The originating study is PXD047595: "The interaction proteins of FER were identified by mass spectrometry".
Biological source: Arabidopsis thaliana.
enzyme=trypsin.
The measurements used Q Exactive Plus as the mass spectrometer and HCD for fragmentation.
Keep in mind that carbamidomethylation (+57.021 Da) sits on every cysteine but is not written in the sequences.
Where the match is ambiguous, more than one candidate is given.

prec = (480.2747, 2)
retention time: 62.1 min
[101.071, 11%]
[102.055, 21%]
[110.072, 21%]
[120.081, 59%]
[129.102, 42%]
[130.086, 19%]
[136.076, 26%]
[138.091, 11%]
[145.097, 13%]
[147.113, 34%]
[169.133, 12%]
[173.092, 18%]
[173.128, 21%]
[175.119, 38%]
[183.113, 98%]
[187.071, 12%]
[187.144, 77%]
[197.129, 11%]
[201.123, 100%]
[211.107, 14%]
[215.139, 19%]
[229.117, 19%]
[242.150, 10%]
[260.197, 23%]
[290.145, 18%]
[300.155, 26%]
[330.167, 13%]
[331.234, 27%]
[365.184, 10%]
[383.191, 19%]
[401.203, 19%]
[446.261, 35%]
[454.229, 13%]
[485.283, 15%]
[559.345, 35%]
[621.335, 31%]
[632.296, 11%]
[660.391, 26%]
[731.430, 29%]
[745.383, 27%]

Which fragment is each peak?
102.055 a(1), 129.102 y(1)-H2O, 130.086 y(1)-NH3, 145.097 int AT-CO, 147.113 y(1), 173.092 int AT, 187.071 int DA, 187.144 int TL-CO, 197.129 int TL-H2O, 201.123 a(2), 211.107 b(2)-H2O, 215.139 int TL, 229.117 b(2), 260.197 y(2), 300.155 b(3), 330.167 int TLD, 331.234 y(3), 383.191 b(4)-H2O, 401.203 b(4), 446.261 y(4), 559.345 y(5), 660.391 y(6), 731.430 y(7)

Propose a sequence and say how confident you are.
EVATLDALK
Est. probability: 99%
Alternatives: none close

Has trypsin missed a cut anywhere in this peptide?
No.

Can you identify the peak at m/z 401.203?
m/z 401.203: b(4), the first 4 residues (EVAT), charge 1+.